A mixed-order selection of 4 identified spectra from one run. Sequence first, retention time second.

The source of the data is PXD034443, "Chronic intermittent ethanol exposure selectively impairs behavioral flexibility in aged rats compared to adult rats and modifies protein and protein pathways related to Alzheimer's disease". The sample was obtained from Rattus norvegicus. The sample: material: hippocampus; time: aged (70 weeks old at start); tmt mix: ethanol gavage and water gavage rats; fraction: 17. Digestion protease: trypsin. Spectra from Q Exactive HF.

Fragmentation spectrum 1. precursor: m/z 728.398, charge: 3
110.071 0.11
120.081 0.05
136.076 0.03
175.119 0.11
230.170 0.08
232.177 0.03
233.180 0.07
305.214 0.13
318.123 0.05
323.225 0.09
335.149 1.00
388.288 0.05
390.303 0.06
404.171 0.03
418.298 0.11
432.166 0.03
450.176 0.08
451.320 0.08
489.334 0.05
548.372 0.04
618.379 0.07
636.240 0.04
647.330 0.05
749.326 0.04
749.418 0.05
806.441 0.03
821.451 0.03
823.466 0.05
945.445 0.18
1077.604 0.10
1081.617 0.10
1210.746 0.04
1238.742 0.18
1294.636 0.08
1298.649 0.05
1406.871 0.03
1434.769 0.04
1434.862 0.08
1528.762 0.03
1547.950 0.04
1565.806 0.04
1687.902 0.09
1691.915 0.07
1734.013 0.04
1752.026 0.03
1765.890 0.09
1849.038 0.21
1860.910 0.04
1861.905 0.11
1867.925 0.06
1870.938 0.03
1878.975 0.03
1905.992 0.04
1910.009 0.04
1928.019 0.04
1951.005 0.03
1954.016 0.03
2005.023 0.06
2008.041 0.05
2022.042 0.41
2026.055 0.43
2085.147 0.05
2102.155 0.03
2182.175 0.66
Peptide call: [TMTpro]-IAEMGK[TMTpro]PVLGEN[Deamidated]C[Carbamidomethyl]R
Chance of being right: 99%
What each peak is:
110.071 0.11 = unassigned
120.081 0.05 = unassigned
136.076 0.03 = unassigned
175.119 0.11 = y1
230.170 0.08 = unassigned
232.177 0.03 = unassigned
233.180 0.07 = unassigned
305.214 0.13 = tag ion
318.123 0.05 = y2-17
323.225 0.09 = unassigned
335.149 1.00 = y2
388.288 0.05 = unassigned
390.303 0.06 = a1
404.171 0.03 = unassigned
418.298 0.11 = b1
432.166 0.03 = y3-18
450.176 0.08 = y3
451.320 0.08 = unassigned
489.334 0.05 = b2
548.372 0.04 = unassigned
618.379 0.07 = b3
636.240 0.04 = y5
647.330 0.05 = unassigned
749.326 0.04 = y6
749.418 0.05 = b4
806.441 0.03 = b5
821.451 0.03 = unassigned
823.466 0.05 = unassigned
945.445 0.18 = y8
1077.604 0.10 = unassigned
1081.617 0.10 = unassigned
1210.746 0.04 = a6
1238.742 0.18 = b6
1294.636 0.08 = unassigned
1298.649 0.05 = unassigned
1406.871 0.03 = a8
1434.769 0.04 = y10
1434.862 0.08 = b8
1528.762 0.03 = unassigned
1547.950 0.04 = b9
1565.806 0.04 = y11
1687.902 0.09 = unassigned
1691.915 0.07 = unassigned
1734.013 0.04 = b11
1752.026 0.03 = unassigned
1765.890 0.09 = y13
1849.038 0.21 = b12
1860.910 0.04 = unassigned
1861.905 0.11 = unassigned
1867.925 0.06 = unassigned
1870.938 0.03 = unassigned
1878.975 0.03 = unassigned
1905.992 0.04 = unassigned
1910.009 0.04 = unassigned
1928.019 0.04 = unassigned
1951.005 0.03 = unassigned
1954.016 0.03 = unassigned
2005.023 0.06 = unassigned
2008.041 0.05 = unassigned
2022.042 0.41 = unassigned
2026.055 0.43 = unassigned
2085.147 0.05 = unassigned
2102.155 0.03 = unassigned
2182.175 0.66 = unassigned
RT: 60.9 min

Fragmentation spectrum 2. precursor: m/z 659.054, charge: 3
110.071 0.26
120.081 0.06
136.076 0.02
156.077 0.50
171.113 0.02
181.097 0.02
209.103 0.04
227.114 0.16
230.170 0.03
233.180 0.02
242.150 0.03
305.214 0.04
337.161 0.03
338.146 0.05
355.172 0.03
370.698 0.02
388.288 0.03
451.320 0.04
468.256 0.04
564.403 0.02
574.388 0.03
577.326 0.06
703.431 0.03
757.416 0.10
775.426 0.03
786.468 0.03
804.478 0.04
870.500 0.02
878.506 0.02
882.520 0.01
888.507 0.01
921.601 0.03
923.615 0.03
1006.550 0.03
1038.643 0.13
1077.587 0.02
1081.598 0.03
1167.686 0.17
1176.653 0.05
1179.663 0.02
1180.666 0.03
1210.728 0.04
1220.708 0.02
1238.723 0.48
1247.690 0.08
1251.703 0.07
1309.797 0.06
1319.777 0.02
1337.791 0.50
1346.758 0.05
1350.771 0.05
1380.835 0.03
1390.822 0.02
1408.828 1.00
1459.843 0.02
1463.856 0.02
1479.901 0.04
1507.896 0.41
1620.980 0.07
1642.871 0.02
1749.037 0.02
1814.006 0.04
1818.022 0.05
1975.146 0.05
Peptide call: [TMTpro]-SK[TMTpro]VDEAVAVLQAH
Chance of being right: 99%
What each peak is:
110.071 0.26 = H immonium
120.081 0.06 = unassigned
136.076 0.02 = unassigned
156.077 0.50 = y1
171.113 0.02 = internal AV
181.097 0.02 = unassigned
209.103 0.04 = y2-18
227.114 0.16 = y2
230.170 0.03 = unassigned
233.180 0.02 = unassigned
242.150 0.03 = internal LQ
305.214 0.04 = tag ion
337.161 0.03 = y3-18
338.146 0.05 = y3-17
355.172 0.03 = y3
370.698 0.02 = unassigned
388.288 0.03 = unassigned
451.320 0.04 = unassigned
468.256 0.04 = y4
564.403 0.02 = unassigned
574.388 0.03 = unassigned
577.326 0.06 = unassigned
703.431 0.03 = unassigned
757.416 0.10 = unassigned
775.426 0.03 = unassigned
786.468 0.03 = unassigned
804.478 0.04 = unassigned
870.500 0.02 = unassigned
878.506 0.02 = unassigned
882.520 0.01 = unassigned
888.507 0.01 = unassigned
921.601 0.03 = unassigned
923.615 0.03 = b3
1006.550 0.03 = unassigned
1038.643 0.13 = b4
1077.587 0.02 = unassigned
1081.598 0.03 = unassigned
1167.686 0.17 = b5
1176.653 0.05 = unassigned
1179.663 0.02 = unassigned
1180.666 0.03 = unassigned
1210.728 0.04 = a6
1220.708 0.02 = b6-18
1238.723 0.48 = b6
1247.690 0.08 = unassigned
1251.703 0.07 = unassigned
1309.797 0.06 = a7
1319.777 0.02 = b7-18
1337.791 0.50 = b7
1346.758 0.05 = unassigned
1350.771 0.05 = unassigned
1380.835 0.03 = a8
1390.822 0.02 = b8-18
1408.828 1.00 = b8
1459.843 0.02 = unassigned
1463.856 0.02 = unassigned
1479.901 0.04 = a9
1507.896 0.41 = b9
1620.980 0.07 = b10
1642.871 0.02 = unassigned
1749.037 0.02 = b11
1814.006 0.04 = unassigned
1818.022 0.05 = unassigned
1975.146 0.05 = precursor
RT: 65.8 min

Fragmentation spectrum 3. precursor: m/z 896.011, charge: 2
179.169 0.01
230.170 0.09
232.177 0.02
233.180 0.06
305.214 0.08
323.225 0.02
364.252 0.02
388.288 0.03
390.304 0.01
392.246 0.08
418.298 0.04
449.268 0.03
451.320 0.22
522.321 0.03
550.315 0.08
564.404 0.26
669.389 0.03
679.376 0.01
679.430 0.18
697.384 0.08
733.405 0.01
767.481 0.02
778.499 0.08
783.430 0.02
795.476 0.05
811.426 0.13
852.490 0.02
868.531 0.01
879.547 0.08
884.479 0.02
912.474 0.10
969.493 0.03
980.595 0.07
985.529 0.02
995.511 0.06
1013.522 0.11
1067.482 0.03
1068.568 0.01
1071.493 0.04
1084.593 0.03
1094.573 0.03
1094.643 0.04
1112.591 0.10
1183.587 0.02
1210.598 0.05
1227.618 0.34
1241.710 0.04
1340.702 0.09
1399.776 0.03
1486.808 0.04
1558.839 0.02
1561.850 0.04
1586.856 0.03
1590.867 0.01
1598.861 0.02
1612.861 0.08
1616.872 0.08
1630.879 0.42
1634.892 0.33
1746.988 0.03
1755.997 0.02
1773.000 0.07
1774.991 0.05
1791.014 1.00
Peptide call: [TMTpro]-SGTFNTTVDIK[TMTpro]
Chance of being right: 99%
What each peak is:
179.169 0.01 = unassigned
230.170 0.09 = unassigned
232.177 0.02 = unassigned
233.180 0.06 = unassigned
305.214 0.08 = tag ion
323.225 0.02 = unassigned
364.252 0.02 = a1
388.288 0.03 = unassigned
390.304 0.01 = unassigned
392.246 0.08 = b1
418.298 0.04 = unassigned
449.268 0.03 = b2
451.320 0.22 = y1
522.321 0.03 = a3
550.315 0.08 = b3
564.404 0.26 = y2
669.389 0.03 = a4
679.376 0.01 = b4-18
679.430 0.18 = y3
697.384 0.08 = b4
733.405 0.01 = unassigned
767.481 0.02 = unassigned
778.499 0.08 = y4
783.430 0.02 = a5
795.476 0.05 = unassigned
811.426 0.13 = b5
852.490 0.02 = unassigned
868.531 0.01 = unassigned
879.547 0.08 = y5
884.479 0.02 = a6
912.474 0.10 = b6
969.493 0.03 = unassigned
980.595 0.07 = y6
985.529 0.02 = a7
995.511 0.06 = b7-18
1013.522 0.11 = b7
1067.482 0.03 = unassigned
1068.568 0.01 = unassigned
1071.493 0.04 = unassigned
1084.593 0.03 = a8
1094.573 0.03 = b8-18
1094.643 0.04 = y7
1112.591 0.10 = b8
1183.587 0.02 = unassigned
1210.598 0.05 = b9-17
1227.618 0.34 = b9
1241.710 0.04 = y8
1340.702 0.09 = b10
1399.776 0.03 = y10
1486.808 0.04 = unassigned
1558.839 0.02 = unassigned
1561.850 0.04 = unassigned
1586.856 0.03 = unassigned
1590.867 0.01 = unassigned
1598.861 0.02 = unassigned
1612.861 0.08 = unassigned
1616.872 0.08 = unassigned
1630.879 0.42 = unassigned
1634.892 0.33 = unassigned
1746.988 0.03 = unassigned
1755.997 0.02 = unassigned
1773.000 0.07 = unassigned
1774.991 0.05 = unassigned
1791.014 1.00 = precursor
RT: 61.2 min

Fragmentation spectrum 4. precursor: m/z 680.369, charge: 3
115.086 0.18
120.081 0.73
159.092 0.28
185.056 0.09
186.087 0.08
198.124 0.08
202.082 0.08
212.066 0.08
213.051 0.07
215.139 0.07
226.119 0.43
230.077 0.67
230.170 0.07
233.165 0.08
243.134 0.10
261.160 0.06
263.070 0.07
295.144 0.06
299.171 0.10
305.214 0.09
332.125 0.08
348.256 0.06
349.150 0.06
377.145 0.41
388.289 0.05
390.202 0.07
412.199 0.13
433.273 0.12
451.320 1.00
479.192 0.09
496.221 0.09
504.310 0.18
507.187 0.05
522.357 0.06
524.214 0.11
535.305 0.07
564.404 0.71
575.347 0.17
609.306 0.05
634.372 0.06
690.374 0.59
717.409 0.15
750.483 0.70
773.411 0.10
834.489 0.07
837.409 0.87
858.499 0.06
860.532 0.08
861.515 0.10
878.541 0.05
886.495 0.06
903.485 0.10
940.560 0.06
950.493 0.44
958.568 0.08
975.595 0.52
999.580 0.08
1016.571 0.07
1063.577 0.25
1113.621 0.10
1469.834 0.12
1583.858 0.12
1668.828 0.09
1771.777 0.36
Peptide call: DNFFIELGQPQWLK[TMTpro]
Chance of being right: 99%
What each peak is:
115.086 0.18 = unassigned
120.081 0.73 = F immonium
159.092 0.28 = W immonium
185.056 0.09 = unassigned
186.087 0.08 = internal GQ
198.124 0.08 = internal QP-28
202.082 0.08 = a2
212.066 0.08 = b2-18
213.051 0.07 = b2-17
215.139 0.07 = internal IE-28
226.119 0.43 = internal QP
230.077 0.67 = b2
230.170 0.07 = unassigned
233.165 0.08 = internal FI-28
243.134 0.10 = internal IE
261.160 0.06 = internal FI
263.070 0.07 = unassigned
295.144 0.06 = internal FF
299.171 0.10 = internal LGQ
305.214 0.09 = tag ion
332.125 0.08 = unassigned
348.256 0.06 = unassigned
349.150 0.06 = a3
377.145 0.41 = b3
388.289 0.05 = unassigned
390.202 0.07 = internal FIE
412.199 0.13 = internal PQW
433.273 0.12 = unassigned
451.320 1.00 = y1
479.192 0.09 = unassigned
496.221 0.09 = a4
504.310 0.18 = unassigned
507.187 0.05 = b4-17
522.357 0.06 = unassigned
524.214 0.11 = b4
535.305 0.07 = unassigned
564.404 0.71 = y2
575.347 0.17 = unassigned
609.306 0.05 = unassigned
634.372 0.06 = unassigned
690.374 0.59 = unassigned
717.409 0.15 = unassigned
750.483 0.70 = y3
773.411 0.10 = unassigned
834.489 0.07 = unassigned
837.409 0.87 = unassigned
858.499 0.06 = unassigned
860.532 0.08 = y4-18
861.515 0.10 = y4-17
878.541 0.05 = y4
886.495 0.06 = unassigned
903.485 0.10 = unassigned
940.560 0.06 = unassigned
950.493 0.44 = unassigned
958.568 0.08 = y5-17
975.595 0.52 = y5
999.580 0.08 = unassigned
1016.571 0.07 = unassigned
1063.577 0.25 = unassigned
1113.621 0.10 = unassigned
1469.834 0.12 = unassigned
1583.858 0.12 = unassigned
1668.828 0.09 = unassigned
1771.777 0.36 = unassigned
RT: 99.7 min